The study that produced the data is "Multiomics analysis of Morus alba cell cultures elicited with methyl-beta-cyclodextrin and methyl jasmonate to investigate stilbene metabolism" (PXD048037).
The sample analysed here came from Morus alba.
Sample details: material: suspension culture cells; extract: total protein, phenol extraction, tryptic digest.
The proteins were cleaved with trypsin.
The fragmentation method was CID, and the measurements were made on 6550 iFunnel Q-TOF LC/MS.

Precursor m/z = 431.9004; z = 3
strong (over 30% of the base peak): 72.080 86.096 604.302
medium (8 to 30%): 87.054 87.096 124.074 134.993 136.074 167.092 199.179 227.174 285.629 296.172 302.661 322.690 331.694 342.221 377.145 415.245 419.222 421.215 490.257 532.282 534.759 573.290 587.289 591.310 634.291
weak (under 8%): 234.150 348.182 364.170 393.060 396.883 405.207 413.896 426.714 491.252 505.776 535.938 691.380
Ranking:
- IIYGGSVNAANSK | 99%
Modifications: none
Molecular formula: C56H92N16O19
Monoisotopic mass: 1292.6725 Da
Mass error: +5.3 ppm
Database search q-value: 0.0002
Stretches of unproven order: Y3-S6, N11-K13
Ion assignments: imm(V) (72.080), imm(L/I) (86.096), imm(N) (87.054), imm(Y) (136.074), a2 (199.179), b2 (227.174), y3 (348.182), y4 (419.222), y5 (490.257), b6 (591.310), y6 (604.302)